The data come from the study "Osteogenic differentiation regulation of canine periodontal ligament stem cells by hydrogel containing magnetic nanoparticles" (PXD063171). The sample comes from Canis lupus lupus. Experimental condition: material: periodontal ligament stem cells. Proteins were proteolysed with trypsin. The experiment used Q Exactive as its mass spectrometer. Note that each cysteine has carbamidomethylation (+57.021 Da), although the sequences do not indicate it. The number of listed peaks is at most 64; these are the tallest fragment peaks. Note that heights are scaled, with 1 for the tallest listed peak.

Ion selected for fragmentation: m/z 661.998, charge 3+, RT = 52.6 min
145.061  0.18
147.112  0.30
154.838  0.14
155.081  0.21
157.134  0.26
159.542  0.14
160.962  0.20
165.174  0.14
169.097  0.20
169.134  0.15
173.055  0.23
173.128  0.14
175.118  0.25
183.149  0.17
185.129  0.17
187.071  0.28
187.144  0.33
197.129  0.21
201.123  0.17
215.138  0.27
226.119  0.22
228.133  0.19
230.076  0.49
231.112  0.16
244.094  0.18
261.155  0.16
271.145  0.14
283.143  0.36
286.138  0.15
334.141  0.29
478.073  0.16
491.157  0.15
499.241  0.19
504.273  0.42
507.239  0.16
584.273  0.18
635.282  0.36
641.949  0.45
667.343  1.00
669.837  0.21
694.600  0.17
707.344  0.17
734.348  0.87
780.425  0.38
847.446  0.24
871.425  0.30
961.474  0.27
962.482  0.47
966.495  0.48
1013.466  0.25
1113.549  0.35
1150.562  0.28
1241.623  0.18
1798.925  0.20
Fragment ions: {"147.112": "y1", "504.273": "y5", "667.343": "y6", "780.425": "y7", "966.495": "y9", "1113.549": "y10", "1241.623": "y12", "669.837": "y13²⁺", "185.129": "b2", "871.425": "b9", "201.123": "y2-NH3", "157.134": "a2", "226.119": "internal PGA", "334.141": "internal DAF"}
Proposed peptide: ALQDAFPGAFGELYTQGAK
ID confidence: very high, 99%
PTMs: none | Molecular formula: C91H134N22O28 | Calculated mass: 1982.9738 Da | Matched intensity: 33% | Bonds covered: 9 of 18 | Observed mass: 1982.972 Da | Order not fixed by the main ion series: A1-L2, Q3-F6, G8-A9, G11-E12, T15-A18